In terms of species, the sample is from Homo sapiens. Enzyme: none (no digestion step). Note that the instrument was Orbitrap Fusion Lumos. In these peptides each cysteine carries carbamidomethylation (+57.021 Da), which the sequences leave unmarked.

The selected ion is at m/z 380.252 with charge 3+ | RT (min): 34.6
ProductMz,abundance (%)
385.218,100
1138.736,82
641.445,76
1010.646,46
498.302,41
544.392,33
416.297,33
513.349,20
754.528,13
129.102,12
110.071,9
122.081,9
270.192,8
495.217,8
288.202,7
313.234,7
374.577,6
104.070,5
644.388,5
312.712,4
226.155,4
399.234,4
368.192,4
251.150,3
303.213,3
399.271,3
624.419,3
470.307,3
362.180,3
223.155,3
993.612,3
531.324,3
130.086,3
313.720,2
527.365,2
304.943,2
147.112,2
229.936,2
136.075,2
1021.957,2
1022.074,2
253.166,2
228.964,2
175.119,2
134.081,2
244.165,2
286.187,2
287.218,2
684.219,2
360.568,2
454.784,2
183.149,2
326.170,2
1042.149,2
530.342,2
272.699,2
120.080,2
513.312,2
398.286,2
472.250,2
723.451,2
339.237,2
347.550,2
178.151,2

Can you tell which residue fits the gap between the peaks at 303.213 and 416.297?
It works out to 113.084, which fits leucine or isoleucine (L/I) (residue mass 113.084).

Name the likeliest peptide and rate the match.
RLDLPKIRK
Est. probability: 0.99
Close rivals: none found

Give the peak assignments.
385.218 = b3, 1138.736 = precursor, 641.445 = y5, 498.302 = b4, 544.392 = y4, 416.297 = y3, 754.528 = y6, 129.102 = y1-H2O, 270.192 = b2, 374.577 = precursor-NH3^3+, 312.712 = y5-NH3^2+, 226.155 = int. PK, 368.192 = b3-NH3, 303.213 = y2, 399.271 = y3-NH3, 624.419 = y5-NH3, 470.307 = a4, 130.086 = y1-NH3, 527.365 = y4-NH3, 147.112 = y1, 253.166 = b2-NH3, 286.187 = y2-NH3, 326.170 = int. DLP, 272.699 = y4^2+, 398.286 = y3-H2O, 723.451 = b6, 339.237 = int. LPK

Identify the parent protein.
Threonylcarbamoyladenosine tRNA methylthiotransferase (CDKAL1, Q5VV42), residues 193 to 201.

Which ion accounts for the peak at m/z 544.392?
m/z 544.392 is labelled y4, which refers to the last 4 residues (KIRK), charge 1+.